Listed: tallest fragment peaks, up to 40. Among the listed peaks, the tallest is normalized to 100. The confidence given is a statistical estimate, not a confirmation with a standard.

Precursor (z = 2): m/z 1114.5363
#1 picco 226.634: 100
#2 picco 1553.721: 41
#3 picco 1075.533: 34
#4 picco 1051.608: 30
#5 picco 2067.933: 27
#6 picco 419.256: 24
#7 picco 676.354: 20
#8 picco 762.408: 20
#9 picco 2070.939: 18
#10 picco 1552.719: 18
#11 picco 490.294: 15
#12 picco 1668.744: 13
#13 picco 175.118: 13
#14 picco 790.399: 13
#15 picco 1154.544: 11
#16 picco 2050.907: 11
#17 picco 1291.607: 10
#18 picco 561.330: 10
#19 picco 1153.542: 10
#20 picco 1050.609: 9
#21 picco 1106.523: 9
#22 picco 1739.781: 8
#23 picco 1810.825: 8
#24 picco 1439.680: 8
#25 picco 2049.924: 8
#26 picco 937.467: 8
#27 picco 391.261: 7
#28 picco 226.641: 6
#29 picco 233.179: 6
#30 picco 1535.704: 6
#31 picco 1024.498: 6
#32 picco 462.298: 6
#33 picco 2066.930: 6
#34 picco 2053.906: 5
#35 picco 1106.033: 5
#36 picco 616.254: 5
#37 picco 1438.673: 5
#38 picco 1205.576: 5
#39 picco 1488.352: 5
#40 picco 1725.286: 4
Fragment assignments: y11 = 1075.533, b1 = 419.256, b4 = 676.354, y8 = 762.408, y15 = 1552.719, b2 = 490.294, y1 = 175.118, b5 = 790.399, b8 isotope = 1154.544, y13 = 1291.607, b3 = 561.330, b8 = 1153.542, y14 isotope = 1439.680, b6 = 937.467, a1 = 391.261, b7 = 1024.498, a2 = 462.298, parent-NH3²⁺ = 1106.033, y14 = 1438.673
Best candidate: (+304.21)-NAADNFSEPSESSGAITAR, high, 99%
Calculated monoisotopic mass: 2227.0678 Da; Precursor error: -4.4 ppm; Share of listed intensity explained: 42%; Bond coverage: 10 of 18; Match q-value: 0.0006; Neutral mass: 2227.058 Da; Order taken from the database: P9-E11, S12-A18

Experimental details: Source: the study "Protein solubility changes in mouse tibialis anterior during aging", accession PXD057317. The sample material stems from Mus musculus. Sample details: material: tibialis anterior muscle; fraction: 30. Proteins were cut into peptides with trypsin. Measured on Orbitrap Exploris 480 (HCD).